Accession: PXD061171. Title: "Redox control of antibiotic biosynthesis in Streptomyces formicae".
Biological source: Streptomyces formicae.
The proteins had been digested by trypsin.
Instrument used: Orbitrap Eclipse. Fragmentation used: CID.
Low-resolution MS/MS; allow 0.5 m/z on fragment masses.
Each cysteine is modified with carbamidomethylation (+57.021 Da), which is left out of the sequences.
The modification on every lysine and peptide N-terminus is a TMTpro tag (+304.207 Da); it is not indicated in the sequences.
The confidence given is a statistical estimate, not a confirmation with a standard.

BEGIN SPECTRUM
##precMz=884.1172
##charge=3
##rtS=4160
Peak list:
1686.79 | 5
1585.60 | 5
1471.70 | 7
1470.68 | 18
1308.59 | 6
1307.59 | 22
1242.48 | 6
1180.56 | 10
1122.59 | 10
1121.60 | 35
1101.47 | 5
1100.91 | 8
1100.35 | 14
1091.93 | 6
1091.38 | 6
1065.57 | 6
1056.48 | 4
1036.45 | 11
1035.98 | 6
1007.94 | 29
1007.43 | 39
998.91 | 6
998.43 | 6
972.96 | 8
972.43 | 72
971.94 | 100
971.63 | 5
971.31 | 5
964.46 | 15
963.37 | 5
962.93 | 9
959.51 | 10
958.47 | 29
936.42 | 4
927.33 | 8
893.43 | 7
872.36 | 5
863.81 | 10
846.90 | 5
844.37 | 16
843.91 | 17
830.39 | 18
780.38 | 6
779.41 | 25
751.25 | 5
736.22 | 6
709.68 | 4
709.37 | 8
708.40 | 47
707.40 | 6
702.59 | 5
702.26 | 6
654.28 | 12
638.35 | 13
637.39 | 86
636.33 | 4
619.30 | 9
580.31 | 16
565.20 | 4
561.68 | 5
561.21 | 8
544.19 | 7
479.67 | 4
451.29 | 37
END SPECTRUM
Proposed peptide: GPGSVQGAYWYDTGQAAGEK 99%
Calculated monoisotopic mass: 2649.3320 Da
Bonds covered: 14 of 19
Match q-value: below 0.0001
From protein: Uncharacterized protein (KY5_0722c, A0A291Q1W8)
Location: 343-362
Protein's organism: Streptomyces formicae
Stretches of unproven order: G1-V5, G7-A8
Peak identities:
451.29  y1
580.31  y2
637.39  y3
708.40  y4
779.41  y5
964.46  y7
1065.57  y8
1180.56  y9
846.90  y12^2
702.26  b5
830.39  b6
958.47  b8
1121.60  b9
561.21  b9^2
1307.59  b10
654.28  b10^2
1470.68  b11
1585.60  b12
1686.79  b13
843.91  b13^2
872.36  b14^2
936.42  b15^2
971.94  b16^2
1007.43  b17^2
1036.45  b18^2
1100.35  b19^2
619.30  y3-18
927.33  b15-18^2
962.93  b16-18^2
998.43  b17-18^2
1091.38  b19-18^2
638.35  y3+i
709.37  y4+i
780.38  y5+i
959.51  b8+i
1122.59  b9+i
1308.59  b10+i
1471.70  b11+i